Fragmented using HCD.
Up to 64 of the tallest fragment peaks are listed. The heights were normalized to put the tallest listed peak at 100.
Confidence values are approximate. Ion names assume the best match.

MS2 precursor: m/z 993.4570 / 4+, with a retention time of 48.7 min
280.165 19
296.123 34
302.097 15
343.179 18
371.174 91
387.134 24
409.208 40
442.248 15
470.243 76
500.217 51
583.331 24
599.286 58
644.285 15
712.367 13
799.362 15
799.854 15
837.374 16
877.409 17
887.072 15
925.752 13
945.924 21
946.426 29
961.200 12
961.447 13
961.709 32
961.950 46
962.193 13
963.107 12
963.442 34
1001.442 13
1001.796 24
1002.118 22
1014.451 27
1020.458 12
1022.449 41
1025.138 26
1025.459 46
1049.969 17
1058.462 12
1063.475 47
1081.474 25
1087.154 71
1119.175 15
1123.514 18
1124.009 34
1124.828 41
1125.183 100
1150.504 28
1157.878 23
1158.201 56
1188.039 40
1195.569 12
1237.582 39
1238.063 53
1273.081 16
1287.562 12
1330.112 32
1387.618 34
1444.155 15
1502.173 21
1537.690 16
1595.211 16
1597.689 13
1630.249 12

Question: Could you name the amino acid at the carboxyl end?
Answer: That is arginine (R).

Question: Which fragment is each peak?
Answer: 302.10 [int. DAD]; 371.17 [int. PC[Carbamidomethyl]I]; 387.13 [b3]; 470.24 [int. PC[Carbamidomethyl]IV]; 500.22 [b4]; 583.33 [int. PC[Carbamidomethyl]IVL]; 599.29 [b5]; 644.29 [y11 2+]; 712.37 [b6]; 799.36 [y13 2+]; 837.37 [y7]; 877.41 [y15 2+]; 887.07 [y23 3+]; 945.92 [y16 2+]; 946.43 [y16 2+ isotope]; 961.20 [y34 4+]; 961.45 [y34 4+ isotope]; 963.11 [y25 3+]; 963.44 [y25 3+ isotope]; 1001.44 [y26 3+]; 1014.45 [y17 2+]; 1022.45 [y9]; 1025.14 [y27 3+]; 1049.97 [y18 2+]; 1063.48 [y28 3+]; 1087.15 [y29 3+]; 1123.51 [y19 2+]; 1124.01 [y19 2+ isotope]; 1124.83 [y30 3+]; 1150.50 [y10]; 1157.88 [y31 3+]; 1188.04 [y20 2+]; 1195.57 [y32 3+]; 1237.58 [y21 2+]; 1273.08 [y22 2+]; 1287.56 [y11]; 1330.11 [y23 2+]; 1387.62 [y24 2+]; 1444.16 [y25 2+]; 1597.69 [y13]; 1630.25 [y29 2+]

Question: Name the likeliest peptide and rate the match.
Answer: [Acetyl]-SPC[Carbamidomethyl]IVLADADLDNAVEFAHHGVFYHQGQC[Carbamidomethyl]C[Carbamidomethyl]IAASR
Confidence in the match: 0.99
Close rivals: none in contention